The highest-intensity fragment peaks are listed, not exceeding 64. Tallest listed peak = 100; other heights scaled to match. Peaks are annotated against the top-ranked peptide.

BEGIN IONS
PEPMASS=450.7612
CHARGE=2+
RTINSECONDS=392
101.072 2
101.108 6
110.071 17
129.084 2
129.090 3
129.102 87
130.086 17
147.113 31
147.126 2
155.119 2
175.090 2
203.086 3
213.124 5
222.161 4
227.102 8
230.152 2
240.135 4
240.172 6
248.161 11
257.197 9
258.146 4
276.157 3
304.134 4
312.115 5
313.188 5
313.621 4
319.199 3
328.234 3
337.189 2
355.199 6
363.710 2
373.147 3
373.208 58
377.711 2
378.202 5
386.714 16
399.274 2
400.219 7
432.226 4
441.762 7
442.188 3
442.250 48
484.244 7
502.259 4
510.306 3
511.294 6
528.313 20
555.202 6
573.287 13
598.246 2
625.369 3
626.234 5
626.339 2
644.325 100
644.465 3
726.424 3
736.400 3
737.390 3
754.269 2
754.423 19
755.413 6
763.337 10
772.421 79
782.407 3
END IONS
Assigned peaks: 101.108 is a(1), 129.102 is y(1)-H2O, 130.086 is y(1)-NH3, 147.113 is y(1), 227.102 is int EP, 240.172 is b(2)-NH3, 257.197 is b(2), 258.146 is y(2)-H2O, 276.157 is y(2), 313.188 is b(6)++, 328.234 is b(3), 355.199 is y(3)-H2O, 373.208 is y(3), 377.711 is b(7)++, 378.202 is y(7)-NH3++, 386.714 is y(7)++, 399.274 is b(4), 400.219 is int KAAE, 441.762 is prec-H2O++, 442.250 is prec-NH3++, 484.244 is y(4)-H2O, 502.259 is y(4), 510.306 is b(5)-H2O, 511.294 is b(5)-NH3, 528.313 is b(5), 573.287 is y(5), 625.369 is b(6), 644.325 is y(6), 736.400 is b(7)-H2O, 737.390 is b(7)-NH3, 754.423 is b(7), 772.421 is y(7)
Putative IDs:
  KKAAEPEK - 99%
PTMs: none
Chemical formula: C39H69N11O13
Calculated mass: 899.5076 Da
Mass error: +0.2 ppm
Explained intensity: 82%
Bonds covered: 7 of 7

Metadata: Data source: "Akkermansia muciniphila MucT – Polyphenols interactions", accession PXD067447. Sampled organism(s): Akkermansia muciniphila ATCC BAA-835. Sample conditions: strain: MucT (ATCC BAA-835); material: cells; medium: basal medium; treatment: vehicle control; time: 12 h. The digesting enzyme was trypsin. MS instrument: Orbitrap Exploris 480 | fragmentation: HCD.